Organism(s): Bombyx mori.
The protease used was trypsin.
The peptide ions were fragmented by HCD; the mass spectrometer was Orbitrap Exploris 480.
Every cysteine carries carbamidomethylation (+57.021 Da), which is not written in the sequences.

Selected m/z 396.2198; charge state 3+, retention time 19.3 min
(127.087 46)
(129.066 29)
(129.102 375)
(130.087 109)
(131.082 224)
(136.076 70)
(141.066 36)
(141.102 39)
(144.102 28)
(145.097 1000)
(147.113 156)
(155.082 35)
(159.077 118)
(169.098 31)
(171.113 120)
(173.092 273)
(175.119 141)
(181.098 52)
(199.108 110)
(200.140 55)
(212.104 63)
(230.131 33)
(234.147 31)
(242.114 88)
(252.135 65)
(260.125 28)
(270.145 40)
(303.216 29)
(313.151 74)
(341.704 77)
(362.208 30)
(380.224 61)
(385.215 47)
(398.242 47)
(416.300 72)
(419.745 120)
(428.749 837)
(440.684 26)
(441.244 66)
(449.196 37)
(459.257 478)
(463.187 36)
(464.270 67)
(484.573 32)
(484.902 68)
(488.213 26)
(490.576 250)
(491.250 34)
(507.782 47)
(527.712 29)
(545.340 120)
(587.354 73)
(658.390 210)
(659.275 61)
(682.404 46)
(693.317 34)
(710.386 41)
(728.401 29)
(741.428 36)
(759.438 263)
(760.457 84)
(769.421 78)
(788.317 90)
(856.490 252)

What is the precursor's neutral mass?
The m/z less the proton mass (1.00728), all multiplied by 3, is 1185.638 Da.

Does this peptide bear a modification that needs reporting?
The answer is no.

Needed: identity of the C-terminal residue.
That is lysine (K).

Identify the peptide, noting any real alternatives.
TASAPTAKPGSAK (prob. 99%)

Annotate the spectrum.
y1 at 147.113, y4 at 362.208, y5 at 459.257, y5²⁺ at 230.131, y6 at 587.354, y7 at 658.390, y8 at 759.438, y8²⁺ at 380.224, y9 at 856.490, y9²⁺ at 428.749, y10²⁺ at 464.270, y11²⁺ at 507.782, b2 at 173.092, b3 at 260.125, b8 at 728.401, y1-H2O at 129.102, y1-NH3 at 130.087, y2-H2O at 200.140, y5-H2O at 441.244, y8-H2O at 741.428, y9-H2O²⁺ at 419.745, b2-H2O at 155.082, b3-H2O at 242.114, b4-H2O at 313.151, b8-H2O at 710.386, a2 at 145.097, internal AS-CO at 131.082, internal AS-H2O at 141.066, internal AP-CO at 141.102, internal AS at 159.077, internal AP at 169.098, internal PT-CO at 171.113, internal PT-H2O at 181.098, internal PT at 199.108, internal APT-H2O at 252.135, internal APT at 270.145, internal PTAK at 398.242